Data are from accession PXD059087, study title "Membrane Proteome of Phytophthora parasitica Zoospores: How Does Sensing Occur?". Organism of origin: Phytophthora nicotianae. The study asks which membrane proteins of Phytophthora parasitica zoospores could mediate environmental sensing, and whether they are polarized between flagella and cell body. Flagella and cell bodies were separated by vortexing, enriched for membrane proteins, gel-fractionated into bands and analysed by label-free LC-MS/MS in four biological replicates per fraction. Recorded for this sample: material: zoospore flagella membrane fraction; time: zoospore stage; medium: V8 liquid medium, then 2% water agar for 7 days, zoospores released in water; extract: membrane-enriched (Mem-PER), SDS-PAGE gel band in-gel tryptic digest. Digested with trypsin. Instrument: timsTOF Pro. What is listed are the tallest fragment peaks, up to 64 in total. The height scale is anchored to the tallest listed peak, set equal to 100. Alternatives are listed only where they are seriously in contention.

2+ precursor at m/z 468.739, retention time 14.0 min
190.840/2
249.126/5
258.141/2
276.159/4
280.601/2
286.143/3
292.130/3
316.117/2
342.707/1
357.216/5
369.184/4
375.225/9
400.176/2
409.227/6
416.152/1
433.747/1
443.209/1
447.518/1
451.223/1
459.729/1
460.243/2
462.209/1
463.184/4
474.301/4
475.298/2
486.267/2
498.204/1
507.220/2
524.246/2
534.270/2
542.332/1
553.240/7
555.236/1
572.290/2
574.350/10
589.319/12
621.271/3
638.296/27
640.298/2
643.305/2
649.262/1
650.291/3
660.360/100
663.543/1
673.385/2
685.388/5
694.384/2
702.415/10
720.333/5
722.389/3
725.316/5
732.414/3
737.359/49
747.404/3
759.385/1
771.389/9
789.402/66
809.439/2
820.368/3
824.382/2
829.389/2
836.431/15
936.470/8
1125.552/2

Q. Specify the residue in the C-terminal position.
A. K, lysine.

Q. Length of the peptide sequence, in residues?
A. It has 8 residues.

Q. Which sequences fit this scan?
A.
1) FEADVVEK - very strong

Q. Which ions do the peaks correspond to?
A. 249.126 [a2]; 276.159 [y2]; 286.143 [int ADV]; 316.117 [int EAD]; 357.216 [y3-H2O]; 375.225 [y3]; 459.729 [p-H2O 2+]; 463.184 [b4]; 572.290 [y5-NH3]; 589.319 [y5]; 643.305 [b6-H2O]; 660.360 [y6]; 771.389 [y7-H2O]; 789.402 [y7]; 936.470 [p]

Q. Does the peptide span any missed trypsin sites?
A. None were missed.

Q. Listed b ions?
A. b4.